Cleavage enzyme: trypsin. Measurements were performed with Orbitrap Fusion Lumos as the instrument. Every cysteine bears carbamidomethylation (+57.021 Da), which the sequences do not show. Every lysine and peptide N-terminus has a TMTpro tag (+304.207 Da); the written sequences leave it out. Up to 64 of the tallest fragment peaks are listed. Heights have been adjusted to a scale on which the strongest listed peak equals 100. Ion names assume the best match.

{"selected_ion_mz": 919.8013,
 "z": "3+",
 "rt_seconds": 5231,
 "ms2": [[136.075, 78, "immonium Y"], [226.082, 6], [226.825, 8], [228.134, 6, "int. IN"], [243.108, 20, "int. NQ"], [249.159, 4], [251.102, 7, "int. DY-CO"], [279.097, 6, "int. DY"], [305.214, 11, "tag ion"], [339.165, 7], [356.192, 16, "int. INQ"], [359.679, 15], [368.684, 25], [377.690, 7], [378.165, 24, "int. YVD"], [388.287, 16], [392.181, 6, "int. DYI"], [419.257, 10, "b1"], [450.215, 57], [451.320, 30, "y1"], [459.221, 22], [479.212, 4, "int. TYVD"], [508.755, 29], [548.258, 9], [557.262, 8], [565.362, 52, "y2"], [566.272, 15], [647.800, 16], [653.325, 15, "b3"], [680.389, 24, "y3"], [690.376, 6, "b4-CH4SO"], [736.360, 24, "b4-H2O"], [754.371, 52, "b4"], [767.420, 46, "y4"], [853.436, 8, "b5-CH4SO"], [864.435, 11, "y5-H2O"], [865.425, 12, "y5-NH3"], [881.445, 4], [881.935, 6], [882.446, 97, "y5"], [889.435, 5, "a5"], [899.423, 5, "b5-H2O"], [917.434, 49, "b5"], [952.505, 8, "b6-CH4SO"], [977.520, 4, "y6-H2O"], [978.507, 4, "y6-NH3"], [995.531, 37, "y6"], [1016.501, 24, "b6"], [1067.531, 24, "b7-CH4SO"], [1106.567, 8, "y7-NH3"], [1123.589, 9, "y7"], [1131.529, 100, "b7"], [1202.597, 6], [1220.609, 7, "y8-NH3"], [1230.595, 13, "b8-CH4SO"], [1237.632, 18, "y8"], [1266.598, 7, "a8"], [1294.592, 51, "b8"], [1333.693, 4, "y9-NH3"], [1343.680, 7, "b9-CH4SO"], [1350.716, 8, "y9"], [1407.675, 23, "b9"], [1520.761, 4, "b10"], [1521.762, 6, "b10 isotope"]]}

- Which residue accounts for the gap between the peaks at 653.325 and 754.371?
  With a residue mass of 101.048, threonine (T) matches the gap of 101.046.

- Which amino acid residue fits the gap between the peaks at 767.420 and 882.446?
  The observed gap, 115.026, agrees with the residue mass of aspartate (D), 115.027.

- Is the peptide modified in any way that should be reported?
  Yes, the peptide carries oxidation on M2.

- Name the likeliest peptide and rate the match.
  NM[Oxidation]STYVDYIINQIDSDNK
Assignment confidence: 99%

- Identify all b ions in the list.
  b1, b3, b4, b5, b6, b7, b8, b9 and b10.

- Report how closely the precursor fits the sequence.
  Calculated m/z 919.8014 implies an error of -0.1 ppm.

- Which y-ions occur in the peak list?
  y1, y2, y3, y4, y5, y6, y7, y8 and y9.